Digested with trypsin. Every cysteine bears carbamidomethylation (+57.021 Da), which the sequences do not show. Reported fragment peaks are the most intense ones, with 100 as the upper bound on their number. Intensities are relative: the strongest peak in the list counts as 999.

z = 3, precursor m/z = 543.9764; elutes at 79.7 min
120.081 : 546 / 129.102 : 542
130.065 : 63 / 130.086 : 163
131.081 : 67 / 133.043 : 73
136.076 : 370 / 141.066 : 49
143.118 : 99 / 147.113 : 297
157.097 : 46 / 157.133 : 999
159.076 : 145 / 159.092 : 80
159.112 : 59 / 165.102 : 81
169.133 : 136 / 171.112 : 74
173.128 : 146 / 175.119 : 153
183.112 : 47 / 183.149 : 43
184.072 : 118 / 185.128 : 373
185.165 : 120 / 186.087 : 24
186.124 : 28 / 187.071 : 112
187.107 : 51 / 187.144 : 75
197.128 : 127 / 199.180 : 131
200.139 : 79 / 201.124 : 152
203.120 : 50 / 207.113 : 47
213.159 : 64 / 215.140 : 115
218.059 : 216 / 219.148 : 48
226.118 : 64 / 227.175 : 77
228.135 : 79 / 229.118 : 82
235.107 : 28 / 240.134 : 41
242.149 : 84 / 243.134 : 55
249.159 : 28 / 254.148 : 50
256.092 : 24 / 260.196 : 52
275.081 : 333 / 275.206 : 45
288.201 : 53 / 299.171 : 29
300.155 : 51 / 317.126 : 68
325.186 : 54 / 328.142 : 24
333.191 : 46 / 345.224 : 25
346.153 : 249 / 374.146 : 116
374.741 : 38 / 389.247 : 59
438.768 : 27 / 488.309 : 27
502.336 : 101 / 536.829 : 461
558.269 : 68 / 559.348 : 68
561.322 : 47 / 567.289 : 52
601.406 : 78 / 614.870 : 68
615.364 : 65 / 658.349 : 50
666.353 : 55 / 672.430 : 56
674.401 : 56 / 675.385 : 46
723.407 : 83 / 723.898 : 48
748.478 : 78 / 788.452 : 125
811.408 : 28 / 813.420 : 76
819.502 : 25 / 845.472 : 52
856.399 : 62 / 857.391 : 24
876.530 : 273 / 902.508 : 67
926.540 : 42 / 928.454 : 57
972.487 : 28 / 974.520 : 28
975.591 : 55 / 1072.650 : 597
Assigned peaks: 147.113 is y1, 275.206 is y2, 389.247 is y3, 502.336 is y4, 601.406 is y5, 748.478 is y6, 374.741 is y6^2, 819.502 is y7, 876.530 is y8, 438.768 is y8^2, 975.591 is y9, 488.309 is y9^2, 1072.650 is y10, 536.829 is y10^2, 614.870 is y12^2, 723.407 is y14^2, 185.128 is b2, 242.149 is b3, 558.269 is b6, 811.408 is b9, 129.102 is y1-H2O, 130.086 is y1-NH3, 157.133 is a2, 143.118 is int LG-CO, 157.097 is int GV, 169.133 is int VP-CO, 171.112 is int LG, 185.165 is int VL-CO, 197.128 is int VP, 200.139 is int LN-CO, 213.159 is int VL, 218.059 is int GC, 228.135 is int LN, 254.148 is int GVP, 275.081 is int GCG, 317.126 is int CGV, 325.186 is int PVGA, 374.146 is int GCGV, 120.081 is F immonium, 133.043 is C(cam) immonium
Potential peptides: {"ALGCGVPVGAFVLNKK": "confident"}
Modified residues: only the fixed ones | Formula: C74H124N20O19S | Monoisotopic mass: 1628.9072 Da | Mass error: +0.1 ppm | Explained intensity: 61% | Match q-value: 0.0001 | Neutral mass: 1628.907 Da | Order not shown by the fragments: A1-L2, G5-V6